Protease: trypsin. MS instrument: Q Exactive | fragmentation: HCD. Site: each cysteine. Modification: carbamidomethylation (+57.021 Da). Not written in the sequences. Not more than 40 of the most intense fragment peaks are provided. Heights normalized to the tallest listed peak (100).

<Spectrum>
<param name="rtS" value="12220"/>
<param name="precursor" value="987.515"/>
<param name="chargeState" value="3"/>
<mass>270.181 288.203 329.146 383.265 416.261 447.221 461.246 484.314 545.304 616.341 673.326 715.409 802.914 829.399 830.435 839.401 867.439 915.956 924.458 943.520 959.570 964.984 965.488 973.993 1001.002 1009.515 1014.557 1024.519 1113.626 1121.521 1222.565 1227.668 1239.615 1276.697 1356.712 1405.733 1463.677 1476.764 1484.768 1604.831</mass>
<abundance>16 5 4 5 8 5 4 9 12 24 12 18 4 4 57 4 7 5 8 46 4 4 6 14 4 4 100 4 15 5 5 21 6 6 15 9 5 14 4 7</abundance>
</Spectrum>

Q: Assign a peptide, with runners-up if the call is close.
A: GLVLTPHLGASTEEAQENVAIDVAEQIR
Assignment confidence: high

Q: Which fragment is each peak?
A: 270.18 b(3) | 288.20 y(2) | 329.15 int. EAQ | 383.27 b(4) | 416.26 y(3) | 484.31 b(5) | 545.30 y(4) | 616.34 y(5) | 715.41 y(6) | 802.91 b(16)++ | 830.44 y(7) | 867.44 b(17)++ | 924.46 b(18)++ | 943.52 y(8) | 959.57 b(10) | 964.98 b(19)-H2O++ | 965.49 b(19)-NH3++ | 973.99 b(19)++ | 1001.00 b(20)-NH3++ | 1009.52 b(20)++ | 1014.56 y(9) | 1113.63 y(10) | 1227.67 y(11) | 1276.70 b(13) | 1356.71 y(12) | 1405.73 b(14) | 1476.76 b(15) | 1484.77 y(13) | 1604.83 b(16)

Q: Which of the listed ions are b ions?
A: b3, b4, b5, b10, b13, b14, b15, b16, b17, b18, b19 and b20.

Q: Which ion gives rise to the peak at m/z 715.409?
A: m/z 715.409 corresponds to y(6), i.e. the last 6 residues (VAEQIR), charge 1+.